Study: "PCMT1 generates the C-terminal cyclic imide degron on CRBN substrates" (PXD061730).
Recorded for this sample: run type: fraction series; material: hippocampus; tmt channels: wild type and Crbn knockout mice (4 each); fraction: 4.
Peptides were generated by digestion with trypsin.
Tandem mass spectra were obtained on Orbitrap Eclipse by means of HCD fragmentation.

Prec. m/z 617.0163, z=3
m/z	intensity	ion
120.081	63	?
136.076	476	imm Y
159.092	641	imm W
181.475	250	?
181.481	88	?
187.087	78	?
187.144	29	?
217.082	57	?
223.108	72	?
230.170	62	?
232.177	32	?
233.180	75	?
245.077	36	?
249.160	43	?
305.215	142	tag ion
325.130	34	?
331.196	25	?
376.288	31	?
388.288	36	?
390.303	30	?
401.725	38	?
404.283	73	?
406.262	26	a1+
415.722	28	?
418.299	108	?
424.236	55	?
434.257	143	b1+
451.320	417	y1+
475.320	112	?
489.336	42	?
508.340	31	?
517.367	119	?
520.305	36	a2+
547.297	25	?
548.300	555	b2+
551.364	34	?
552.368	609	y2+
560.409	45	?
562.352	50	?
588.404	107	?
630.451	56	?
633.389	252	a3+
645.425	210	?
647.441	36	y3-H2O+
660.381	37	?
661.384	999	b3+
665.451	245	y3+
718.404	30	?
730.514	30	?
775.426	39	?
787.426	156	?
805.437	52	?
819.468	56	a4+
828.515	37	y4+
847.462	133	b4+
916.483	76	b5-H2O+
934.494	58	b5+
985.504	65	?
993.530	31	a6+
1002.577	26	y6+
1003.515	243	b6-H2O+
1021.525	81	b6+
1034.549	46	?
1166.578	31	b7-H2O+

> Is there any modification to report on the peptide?
Yes. To report: a TMTpro tag on the N-terminus and a TMTpro tag on K10.

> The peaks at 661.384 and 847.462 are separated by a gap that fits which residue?
Difference 186.078, in line with tryptophan (W) (residue mass 186.079).

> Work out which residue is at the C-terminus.
Lysine [K].

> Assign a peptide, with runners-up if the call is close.
[TMTpro]-ENLWSSYLTK[TMTpro] (prob. 99%)

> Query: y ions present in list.
y1, y2, y3, y4 and y6.